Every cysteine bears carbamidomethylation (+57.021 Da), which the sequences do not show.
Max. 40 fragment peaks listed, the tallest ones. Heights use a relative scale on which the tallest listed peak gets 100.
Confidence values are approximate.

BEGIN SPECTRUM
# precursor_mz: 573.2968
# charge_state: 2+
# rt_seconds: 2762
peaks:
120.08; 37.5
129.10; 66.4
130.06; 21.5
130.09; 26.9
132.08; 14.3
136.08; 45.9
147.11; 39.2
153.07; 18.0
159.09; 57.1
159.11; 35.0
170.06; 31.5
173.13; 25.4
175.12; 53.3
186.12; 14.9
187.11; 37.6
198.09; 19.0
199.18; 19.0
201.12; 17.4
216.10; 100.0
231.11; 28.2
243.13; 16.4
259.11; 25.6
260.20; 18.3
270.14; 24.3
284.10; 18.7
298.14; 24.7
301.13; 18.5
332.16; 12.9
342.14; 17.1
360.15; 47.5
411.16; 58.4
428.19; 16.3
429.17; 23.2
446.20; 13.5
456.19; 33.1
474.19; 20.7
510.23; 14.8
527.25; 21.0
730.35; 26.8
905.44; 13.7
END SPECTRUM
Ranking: {"WNETQNILK": 0.90}
Elemental formula: C51H80N14O16
Theoretical neutral mass: 1144.5877 Da
Precursor error: -7.5 ppm
Matched intensity: 21%
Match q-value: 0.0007
Protein: Kinesin-like protein KIF16B (Kif16b, B1AVY7)
Protein's organism: Mus musculus
Order not shown by the fragments: W1-N2, E3-I7
Marked peaks:
m/z 129.10: y1-H2O
m/z 159.09: imm(W)
m/z 147.11: y1
m/z 130.09: y1-NH3
m/z 284.10: b2-NH3
m/z 301.13: b2
m/z 260.20: y2

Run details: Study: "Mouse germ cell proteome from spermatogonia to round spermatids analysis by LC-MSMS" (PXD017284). Sampled organism(s): Mus musculus. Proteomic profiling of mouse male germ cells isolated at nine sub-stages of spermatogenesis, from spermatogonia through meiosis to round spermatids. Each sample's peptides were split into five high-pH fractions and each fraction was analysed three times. Sample details: material: male germ cells; fraction: fraction 2. The proteins were cleaved with trypsin. Setup: Q Exactive HF, HCD.